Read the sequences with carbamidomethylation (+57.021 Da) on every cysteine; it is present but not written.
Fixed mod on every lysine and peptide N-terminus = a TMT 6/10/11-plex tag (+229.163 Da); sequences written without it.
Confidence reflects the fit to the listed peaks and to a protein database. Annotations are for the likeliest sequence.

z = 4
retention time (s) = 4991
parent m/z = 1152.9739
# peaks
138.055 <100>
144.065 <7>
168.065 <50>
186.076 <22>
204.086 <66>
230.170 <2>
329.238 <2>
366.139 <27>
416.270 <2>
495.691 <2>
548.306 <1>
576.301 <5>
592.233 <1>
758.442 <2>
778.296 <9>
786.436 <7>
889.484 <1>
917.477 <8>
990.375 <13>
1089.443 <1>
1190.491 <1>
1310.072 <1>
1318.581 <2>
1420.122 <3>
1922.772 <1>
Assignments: 138.055 is HexNAc fragment oxonium; 144.065 is HexNAc fragment oxonium; 168.065 is HexNAc-2H2O oxonium; 186.076 is HexNAc-H2O oxonium; 204.086 is HexNAc oxonium; 230.170 is whole tag; 329.238 is b1; 366.139 is HexHexNAc oxonium; 416.270 is b2; 495.691 is y8^2; 548.306 is a3; 576.301 is b3; 592.233 is y4; 758.442 is a5; 778.296 is y6; 786.436 is b5; 889.484 is a6; 917.477 is b6; 990.375 is y8; 1089.443 is y9; 1190.491 is y10; 1318.581 is Y0^2; 1420.122 is Y1^2
Peptide candidates: {"VSCPIMPCSNATVPDGECCPR with an N-glycan of about 1972 Da, composition not settled, taking the precursor as the M+1 isotope peak": "90%"}

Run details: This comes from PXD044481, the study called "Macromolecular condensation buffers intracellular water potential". Species sampled: Mus musculus. Sample details: material: primary lung fibroblasts; tmt channels: control, hypoosmotic, hyperosmotic, low temperature, high temperature (duplicates) mixed in one run. Digestion enzyme: trypsin. Peptides were fragmented with HCD and the spectra were recorded on Q Exactive.